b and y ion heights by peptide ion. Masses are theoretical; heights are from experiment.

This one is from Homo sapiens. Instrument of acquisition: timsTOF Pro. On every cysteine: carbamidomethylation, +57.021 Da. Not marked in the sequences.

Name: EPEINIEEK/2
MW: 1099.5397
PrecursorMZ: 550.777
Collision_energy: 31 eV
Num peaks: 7
227.103 100 b(2)
356.145 64 b(3)
405.198 51 y(3)
632.325 49 y(5)
745.409 69 y(6)
874.452 65 y(7)
971.504 31 y(8)

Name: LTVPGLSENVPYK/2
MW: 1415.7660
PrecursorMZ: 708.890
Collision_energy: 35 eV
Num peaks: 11
407.229 100 y(3)
506.297 59 y(4)
581.366 64 b(6)
749.383 61 y(6)
836.415 64 y(7)
911.483 39 b(9)
949.499 40 y(8)
1006.520 70 y(9)
1010.552 66 b(10)
1103.573 62 y(10)
1202.642 21 y(11)

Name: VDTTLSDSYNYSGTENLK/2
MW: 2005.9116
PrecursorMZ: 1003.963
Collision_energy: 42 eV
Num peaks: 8
417.198 67 b(4)
530.282 21 b(5)
617.314 61 b(6)
661.352 60 y(6)
748.384 20 y(7)
911.447 84 y(8)
982.436 100 b(9)
1390.612 80 y(12)

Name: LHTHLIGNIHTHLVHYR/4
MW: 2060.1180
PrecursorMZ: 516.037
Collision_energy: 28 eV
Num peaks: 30
251.150 32 b(2)
338.182 43 y(2)
344.200 30 y(5) 2+
352.198 16 b(3)
412.730 23 y(6) 2+
463.254 23 y(7) 2+
475.241 69 y(3)
489.257 37 b(4)
531.783 44 y(8) 2+
568.820 29 b(10) 2+
574.310 82 y(4)
588.325 21 y(9) 2+
602.341 28 b(5)
619.344 22 b(11) 2+
645.347 23 y(10) 2+
673.857 46 y(11) 2+
687.394 56 y(5)
715.425 20 b(6)
730.399 46 y(12) 2+
772.446 16 b(7)
786.942 43 y(13) 2+
824.453 100 y(6)
855.471 18 y(14) 2+
886.489 58 b(8)
925.500 52 y(7)
999.573 9 b(9)
1062.559 16 y(8)
1136.632 11 b(10)
1175.643 18 y(9)
1346.708 6 y(11)